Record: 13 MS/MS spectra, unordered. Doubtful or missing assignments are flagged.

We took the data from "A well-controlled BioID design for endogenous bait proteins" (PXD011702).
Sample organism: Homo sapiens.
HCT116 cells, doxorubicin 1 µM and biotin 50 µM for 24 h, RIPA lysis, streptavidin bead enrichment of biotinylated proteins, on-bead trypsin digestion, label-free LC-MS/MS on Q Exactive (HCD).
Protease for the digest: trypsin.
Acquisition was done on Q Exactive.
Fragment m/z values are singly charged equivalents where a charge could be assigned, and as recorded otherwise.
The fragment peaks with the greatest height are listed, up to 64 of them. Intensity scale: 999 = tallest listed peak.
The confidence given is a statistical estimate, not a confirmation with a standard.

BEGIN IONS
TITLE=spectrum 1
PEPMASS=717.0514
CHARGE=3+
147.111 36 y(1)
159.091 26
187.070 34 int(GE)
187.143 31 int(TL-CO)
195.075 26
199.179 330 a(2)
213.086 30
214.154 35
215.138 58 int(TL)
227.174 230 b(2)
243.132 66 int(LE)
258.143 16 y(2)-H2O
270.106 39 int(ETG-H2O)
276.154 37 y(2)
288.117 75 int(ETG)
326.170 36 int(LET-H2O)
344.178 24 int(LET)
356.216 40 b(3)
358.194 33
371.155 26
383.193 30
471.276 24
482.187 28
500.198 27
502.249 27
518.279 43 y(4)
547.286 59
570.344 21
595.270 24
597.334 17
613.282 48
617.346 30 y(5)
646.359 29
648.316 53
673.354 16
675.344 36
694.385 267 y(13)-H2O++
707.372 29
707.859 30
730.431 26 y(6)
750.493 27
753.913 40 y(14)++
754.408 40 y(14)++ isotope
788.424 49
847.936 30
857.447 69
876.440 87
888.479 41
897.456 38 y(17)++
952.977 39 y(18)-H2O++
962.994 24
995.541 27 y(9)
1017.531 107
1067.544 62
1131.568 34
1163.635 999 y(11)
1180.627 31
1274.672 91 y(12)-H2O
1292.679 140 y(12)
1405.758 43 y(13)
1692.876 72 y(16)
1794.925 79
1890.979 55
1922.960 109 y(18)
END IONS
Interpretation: ILETGETLEPAGAHLVLEEK (0.99)

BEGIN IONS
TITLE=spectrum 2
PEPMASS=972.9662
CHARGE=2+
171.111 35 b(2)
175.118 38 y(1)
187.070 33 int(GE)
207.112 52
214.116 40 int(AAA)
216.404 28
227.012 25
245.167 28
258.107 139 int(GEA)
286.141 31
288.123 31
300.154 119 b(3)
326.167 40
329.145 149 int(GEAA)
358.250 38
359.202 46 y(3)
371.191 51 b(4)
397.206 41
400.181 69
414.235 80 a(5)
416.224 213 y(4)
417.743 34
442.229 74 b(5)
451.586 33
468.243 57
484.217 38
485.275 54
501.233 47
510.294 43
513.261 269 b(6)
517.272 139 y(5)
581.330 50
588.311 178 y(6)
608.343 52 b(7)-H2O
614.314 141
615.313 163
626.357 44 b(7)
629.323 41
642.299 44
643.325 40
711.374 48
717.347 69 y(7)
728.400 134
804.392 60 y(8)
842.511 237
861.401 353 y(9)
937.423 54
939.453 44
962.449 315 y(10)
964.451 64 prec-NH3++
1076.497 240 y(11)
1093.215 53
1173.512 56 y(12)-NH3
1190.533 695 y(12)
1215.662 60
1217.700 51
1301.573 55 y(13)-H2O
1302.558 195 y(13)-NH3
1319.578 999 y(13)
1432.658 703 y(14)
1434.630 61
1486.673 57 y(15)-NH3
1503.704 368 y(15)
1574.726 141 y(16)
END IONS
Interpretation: LGEAAALENNTGSEATGPSR (0.99)

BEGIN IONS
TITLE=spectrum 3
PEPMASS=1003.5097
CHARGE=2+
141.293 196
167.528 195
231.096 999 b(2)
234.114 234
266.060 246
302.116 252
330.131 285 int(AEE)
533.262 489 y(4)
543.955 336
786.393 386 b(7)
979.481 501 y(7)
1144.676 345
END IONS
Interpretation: TELAEELLQWFLQEEK (0.85)

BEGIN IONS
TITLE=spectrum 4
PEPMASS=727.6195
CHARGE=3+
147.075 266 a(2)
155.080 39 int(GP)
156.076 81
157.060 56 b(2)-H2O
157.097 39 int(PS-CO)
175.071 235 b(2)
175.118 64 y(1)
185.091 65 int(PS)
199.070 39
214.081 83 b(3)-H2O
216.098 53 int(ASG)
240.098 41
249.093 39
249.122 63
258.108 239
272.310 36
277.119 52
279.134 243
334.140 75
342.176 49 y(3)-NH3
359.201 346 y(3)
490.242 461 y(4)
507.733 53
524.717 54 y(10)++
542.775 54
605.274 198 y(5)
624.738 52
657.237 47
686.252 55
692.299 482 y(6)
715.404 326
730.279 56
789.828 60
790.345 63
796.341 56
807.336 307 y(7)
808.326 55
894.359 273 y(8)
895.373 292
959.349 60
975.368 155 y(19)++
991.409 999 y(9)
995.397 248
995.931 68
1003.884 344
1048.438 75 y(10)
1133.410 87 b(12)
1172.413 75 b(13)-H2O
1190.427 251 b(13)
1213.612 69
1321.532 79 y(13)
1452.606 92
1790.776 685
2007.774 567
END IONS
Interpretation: SSGSSDAHMDASGPSDSDMPSR (0.99)

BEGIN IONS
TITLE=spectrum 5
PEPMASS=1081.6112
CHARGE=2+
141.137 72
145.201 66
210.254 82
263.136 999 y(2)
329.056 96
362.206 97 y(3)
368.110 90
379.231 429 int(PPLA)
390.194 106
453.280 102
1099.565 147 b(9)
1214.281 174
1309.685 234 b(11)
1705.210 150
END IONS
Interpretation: EFLPILQEEPLPPLALVPF (0.60)

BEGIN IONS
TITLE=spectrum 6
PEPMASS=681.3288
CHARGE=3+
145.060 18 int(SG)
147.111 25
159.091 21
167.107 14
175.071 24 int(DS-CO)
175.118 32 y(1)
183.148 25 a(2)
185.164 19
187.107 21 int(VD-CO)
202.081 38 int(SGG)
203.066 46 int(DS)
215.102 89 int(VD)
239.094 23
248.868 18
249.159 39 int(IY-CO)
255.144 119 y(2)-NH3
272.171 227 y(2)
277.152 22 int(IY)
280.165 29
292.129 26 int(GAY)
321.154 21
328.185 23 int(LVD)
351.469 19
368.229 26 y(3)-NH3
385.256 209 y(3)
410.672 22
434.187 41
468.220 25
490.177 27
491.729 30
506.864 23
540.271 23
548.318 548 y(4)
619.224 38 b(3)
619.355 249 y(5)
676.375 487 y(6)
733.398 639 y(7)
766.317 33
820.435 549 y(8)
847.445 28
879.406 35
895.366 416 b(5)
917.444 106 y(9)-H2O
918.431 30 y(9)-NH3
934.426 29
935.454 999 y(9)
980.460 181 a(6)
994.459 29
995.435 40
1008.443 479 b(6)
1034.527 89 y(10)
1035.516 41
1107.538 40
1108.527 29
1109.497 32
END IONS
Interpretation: LPC[+305.0682]IYLVDSGGAYLPR (0.85)

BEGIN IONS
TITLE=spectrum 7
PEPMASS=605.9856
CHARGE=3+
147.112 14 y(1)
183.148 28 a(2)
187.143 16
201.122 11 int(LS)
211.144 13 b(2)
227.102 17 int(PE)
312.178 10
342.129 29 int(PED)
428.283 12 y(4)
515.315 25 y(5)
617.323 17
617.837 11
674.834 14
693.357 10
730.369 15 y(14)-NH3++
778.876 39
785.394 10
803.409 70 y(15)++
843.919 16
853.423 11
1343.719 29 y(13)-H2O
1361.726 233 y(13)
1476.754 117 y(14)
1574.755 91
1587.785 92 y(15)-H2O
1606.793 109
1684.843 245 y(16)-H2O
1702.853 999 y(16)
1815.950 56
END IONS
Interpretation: LPEDPLLSGLLDSPALK plus a calcium ion in place of two protons (+37.947 Da), site not determined (0.40)

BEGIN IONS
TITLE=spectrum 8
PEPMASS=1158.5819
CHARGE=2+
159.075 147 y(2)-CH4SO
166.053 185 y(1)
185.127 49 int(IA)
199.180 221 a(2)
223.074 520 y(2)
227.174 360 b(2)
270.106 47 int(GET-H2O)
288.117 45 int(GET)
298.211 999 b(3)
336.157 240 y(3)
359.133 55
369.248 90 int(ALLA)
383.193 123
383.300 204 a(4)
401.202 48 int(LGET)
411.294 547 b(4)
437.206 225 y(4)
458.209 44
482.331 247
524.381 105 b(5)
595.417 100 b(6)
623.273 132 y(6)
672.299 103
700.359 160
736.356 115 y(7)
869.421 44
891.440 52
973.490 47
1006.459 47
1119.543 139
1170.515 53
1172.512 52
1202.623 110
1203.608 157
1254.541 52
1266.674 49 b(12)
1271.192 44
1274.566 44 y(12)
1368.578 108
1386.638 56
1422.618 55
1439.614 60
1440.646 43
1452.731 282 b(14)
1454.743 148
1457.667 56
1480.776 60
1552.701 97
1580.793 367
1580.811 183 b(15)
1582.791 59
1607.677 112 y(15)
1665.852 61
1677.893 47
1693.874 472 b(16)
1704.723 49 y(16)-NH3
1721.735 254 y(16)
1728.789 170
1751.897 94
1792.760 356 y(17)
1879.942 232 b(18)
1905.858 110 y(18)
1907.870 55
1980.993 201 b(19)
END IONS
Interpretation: LIALLANGEFHSGEQLGETLGM[+15.9949] (0.99)

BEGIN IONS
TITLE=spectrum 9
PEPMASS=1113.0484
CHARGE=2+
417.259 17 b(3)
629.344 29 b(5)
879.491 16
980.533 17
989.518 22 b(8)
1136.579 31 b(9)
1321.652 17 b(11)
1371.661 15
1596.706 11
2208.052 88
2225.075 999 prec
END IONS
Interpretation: IFRPDNFVFGQSGAGNNWAK (0.90)

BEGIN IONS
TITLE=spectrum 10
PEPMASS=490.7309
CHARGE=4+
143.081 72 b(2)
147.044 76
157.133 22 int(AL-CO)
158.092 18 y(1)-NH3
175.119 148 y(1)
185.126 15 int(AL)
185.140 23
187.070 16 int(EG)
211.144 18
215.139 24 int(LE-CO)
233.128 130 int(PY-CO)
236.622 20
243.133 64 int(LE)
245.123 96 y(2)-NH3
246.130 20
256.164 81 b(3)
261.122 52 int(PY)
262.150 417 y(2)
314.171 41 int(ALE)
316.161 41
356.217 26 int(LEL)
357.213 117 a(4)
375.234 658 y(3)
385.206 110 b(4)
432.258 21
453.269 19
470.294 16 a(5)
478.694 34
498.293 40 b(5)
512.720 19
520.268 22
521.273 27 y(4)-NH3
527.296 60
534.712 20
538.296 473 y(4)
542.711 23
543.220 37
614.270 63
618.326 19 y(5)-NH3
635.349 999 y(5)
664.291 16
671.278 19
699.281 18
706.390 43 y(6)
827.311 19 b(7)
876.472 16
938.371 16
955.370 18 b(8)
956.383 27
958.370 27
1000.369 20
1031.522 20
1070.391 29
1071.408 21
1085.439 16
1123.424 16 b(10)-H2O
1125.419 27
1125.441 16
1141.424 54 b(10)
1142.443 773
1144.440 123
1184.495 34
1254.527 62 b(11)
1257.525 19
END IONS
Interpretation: AALELFEQEGLAPYLSR, carrying an iron(III) ion in place of three protons (+52.911 Da) at an undetermined site (0.90)

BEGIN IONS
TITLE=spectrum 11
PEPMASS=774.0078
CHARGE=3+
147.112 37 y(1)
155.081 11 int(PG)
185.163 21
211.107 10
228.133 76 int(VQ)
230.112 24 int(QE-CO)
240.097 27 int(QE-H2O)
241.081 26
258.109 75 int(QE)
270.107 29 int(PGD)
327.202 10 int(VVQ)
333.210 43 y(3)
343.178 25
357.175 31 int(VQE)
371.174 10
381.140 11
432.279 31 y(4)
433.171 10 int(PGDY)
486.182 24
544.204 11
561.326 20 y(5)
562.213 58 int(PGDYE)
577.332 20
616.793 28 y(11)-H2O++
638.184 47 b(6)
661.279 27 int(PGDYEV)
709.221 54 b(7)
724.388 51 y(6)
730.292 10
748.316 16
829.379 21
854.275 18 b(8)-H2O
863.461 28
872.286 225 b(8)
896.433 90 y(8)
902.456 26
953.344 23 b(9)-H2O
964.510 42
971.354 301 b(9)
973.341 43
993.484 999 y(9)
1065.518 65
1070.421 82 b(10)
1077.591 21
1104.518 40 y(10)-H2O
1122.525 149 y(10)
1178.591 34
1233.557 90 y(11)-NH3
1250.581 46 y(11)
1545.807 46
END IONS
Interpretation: DGSC[+119.0041]GVAYVVQEPGDYEVSVK (0.80)

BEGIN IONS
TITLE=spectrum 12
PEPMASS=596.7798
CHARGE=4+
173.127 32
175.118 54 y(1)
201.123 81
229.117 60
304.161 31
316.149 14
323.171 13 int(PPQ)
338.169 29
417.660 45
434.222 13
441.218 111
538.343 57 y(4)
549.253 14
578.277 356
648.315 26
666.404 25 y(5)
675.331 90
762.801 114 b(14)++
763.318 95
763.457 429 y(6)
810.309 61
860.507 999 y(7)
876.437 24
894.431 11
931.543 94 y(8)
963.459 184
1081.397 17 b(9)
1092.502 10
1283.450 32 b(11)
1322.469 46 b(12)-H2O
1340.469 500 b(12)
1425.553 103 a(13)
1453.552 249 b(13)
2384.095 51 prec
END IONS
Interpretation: CPH[+15.9949]HERCSDSDGLAPPQHLIR (0.25); or CPHH[+15.9949]ERCSDSDGLAPPQHLIR (0.25); or CP[+15.9949]HHERCSDSDGLAPPQHLIR (0.20)

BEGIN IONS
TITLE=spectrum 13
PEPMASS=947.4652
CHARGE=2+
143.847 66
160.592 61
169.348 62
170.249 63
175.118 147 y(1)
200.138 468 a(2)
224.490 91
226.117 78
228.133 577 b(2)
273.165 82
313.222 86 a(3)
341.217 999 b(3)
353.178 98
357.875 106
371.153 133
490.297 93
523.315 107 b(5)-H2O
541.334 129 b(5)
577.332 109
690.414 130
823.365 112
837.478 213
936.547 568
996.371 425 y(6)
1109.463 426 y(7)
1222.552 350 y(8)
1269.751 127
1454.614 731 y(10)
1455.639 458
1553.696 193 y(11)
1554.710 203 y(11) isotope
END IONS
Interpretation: NLLVTMLIDQLC[+305.0682]GR (0.85)